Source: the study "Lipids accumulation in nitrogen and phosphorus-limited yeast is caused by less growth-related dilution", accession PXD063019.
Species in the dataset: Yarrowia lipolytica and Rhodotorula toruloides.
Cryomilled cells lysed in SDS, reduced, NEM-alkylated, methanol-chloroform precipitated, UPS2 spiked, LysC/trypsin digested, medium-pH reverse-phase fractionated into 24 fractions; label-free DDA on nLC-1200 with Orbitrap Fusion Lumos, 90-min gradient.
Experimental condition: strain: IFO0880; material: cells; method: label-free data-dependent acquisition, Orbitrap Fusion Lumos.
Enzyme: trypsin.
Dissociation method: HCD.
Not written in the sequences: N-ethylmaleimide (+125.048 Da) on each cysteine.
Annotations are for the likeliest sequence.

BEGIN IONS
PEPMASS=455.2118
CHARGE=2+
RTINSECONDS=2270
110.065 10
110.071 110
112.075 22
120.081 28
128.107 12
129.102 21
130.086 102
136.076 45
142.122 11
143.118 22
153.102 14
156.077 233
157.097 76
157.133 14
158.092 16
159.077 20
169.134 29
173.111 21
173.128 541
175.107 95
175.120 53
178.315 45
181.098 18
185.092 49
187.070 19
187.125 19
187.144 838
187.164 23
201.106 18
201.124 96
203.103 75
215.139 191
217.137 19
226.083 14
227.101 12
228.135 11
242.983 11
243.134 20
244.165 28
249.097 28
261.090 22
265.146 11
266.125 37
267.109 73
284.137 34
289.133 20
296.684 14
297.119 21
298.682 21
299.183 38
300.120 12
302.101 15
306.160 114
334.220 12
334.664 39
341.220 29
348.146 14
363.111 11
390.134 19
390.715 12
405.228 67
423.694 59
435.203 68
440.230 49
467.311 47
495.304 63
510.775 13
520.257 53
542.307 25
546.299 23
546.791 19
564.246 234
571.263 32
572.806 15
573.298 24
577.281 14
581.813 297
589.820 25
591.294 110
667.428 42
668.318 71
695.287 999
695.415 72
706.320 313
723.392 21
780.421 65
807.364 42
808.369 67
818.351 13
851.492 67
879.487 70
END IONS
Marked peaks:
y1	175.120
y2	306.160
y3	435.203
y4	564.246
y5	695.287
y5++	348.146
y6	808.369
b2	215.139
y1-NH3	158.092
y2-NH3	289.133
a2	187.144
int(MEE)	390.134
Best candidate: TLMEEMR
Confidence in the match: very strong
PTMs: none; Formula: C36H64N10O13S2; Cleavages seen: 6 of 6; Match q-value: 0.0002; Precursor neutral mass: 908.409 Da